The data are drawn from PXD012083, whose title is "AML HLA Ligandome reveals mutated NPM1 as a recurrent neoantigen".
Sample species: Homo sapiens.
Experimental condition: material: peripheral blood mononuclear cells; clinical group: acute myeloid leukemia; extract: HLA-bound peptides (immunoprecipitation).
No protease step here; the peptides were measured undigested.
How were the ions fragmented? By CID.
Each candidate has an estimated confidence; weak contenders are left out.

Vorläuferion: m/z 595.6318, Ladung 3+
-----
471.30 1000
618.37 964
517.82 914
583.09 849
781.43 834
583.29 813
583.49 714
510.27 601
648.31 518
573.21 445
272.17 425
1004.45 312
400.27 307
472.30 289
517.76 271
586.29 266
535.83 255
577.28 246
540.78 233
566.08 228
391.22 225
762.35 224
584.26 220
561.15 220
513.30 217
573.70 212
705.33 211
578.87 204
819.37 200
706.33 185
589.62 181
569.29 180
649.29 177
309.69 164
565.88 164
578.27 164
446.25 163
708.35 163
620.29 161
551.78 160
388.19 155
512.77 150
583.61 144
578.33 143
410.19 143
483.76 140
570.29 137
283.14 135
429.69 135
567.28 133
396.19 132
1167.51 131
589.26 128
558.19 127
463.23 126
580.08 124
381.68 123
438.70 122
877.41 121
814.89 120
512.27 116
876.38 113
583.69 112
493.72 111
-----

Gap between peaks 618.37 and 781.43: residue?
Observed difference: 163.06. Matching residue: tyrosine (Y). Residue mass: 163.06.

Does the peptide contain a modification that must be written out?
No modifications to list.

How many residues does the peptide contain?
A total of 17 residues.

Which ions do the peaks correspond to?
y2 +PR = 272.17; y3 +K = 400.27; y4 +A = 471.30; y5 +F = 618.37; y5++ = 309.69; y6 +Y = 781.43; y6++ = 391.22; y8++ +GQ = 483.76; y9++ +G = 512.27; y10++ +G = 540.78; y11++ +G = 569.29; y16++ = 814.89; b4 = 388.19; b6 +PY = 648.31; b7 +G = 705.33; b8 +G = 762.35; b8++ = 381.68; b9 +G = 819.37; b9++ = 410.19; b10 +G = 876.38; b10++ = 438.70; b11 +Q = 1004.45; b12 +Y = 1167.51; b12++ = 584.26; b10-H2O++ = 429.69; b11-H2O++ = 493.72; p-H2O+++ = 589.62; y9++ isotope = 512.77

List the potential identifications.
RSSGPYGGGGQYFAKPR
Confidence: confident
Competing matches: none in contention

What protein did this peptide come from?
Heterogeneous nuclear ribonucleoprotein A1 (HNRNPA1, P09651), residues 336 to 352.

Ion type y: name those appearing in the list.
y2, y3, y4, y5, y6, y8, y9, y10, y11 and y16.

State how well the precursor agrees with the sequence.
With a calculated m/z of 595.6324, the error comes to -1.0 ppm.